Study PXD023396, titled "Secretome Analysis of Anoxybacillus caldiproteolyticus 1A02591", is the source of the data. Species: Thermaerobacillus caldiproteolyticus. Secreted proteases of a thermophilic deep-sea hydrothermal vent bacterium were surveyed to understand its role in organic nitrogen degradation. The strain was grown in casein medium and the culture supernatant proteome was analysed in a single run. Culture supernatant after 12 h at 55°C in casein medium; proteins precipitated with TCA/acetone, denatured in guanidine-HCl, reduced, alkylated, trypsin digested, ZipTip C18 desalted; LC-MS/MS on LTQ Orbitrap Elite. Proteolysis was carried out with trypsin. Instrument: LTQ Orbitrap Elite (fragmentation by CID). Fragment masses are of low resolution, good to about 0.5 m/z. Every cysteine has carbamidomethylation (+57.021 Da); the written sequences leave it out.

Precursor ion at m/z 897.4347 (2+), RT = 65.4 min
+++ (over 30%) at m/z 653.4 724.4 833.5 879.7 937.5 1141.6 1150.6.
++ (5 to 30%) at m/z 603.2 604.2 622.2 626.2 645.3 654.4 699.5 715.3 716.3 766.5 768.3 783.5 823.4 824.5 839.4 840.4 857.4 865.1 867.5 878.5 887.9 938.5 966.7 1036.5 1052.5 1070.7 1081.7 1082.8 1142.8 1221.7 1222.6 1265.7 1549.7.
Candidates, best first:
1. EVTDQANVNVYEDGLK | 90%
Formula: C76H120N20O30
Share of listed intensity explained: 36%
Bonds covered: 7 of 15
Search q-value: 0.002
From protein: Penicillin-binding protein 1A (HNR31_001846, A0A7V9Z6S8)
Precursor neutral mass: 1792.855 Da
Peak labels: y6 724.4, y7 823.4, y8 937.5, y9 1036.5, y10 1150.6, y11 1221.7, y14++ 783.5, b8 857.4, b6-H2O 626.2, b8-H2O 839.4, b10-H2O 1052.5, y8 isotope 938.5, y11 isotope 1222.6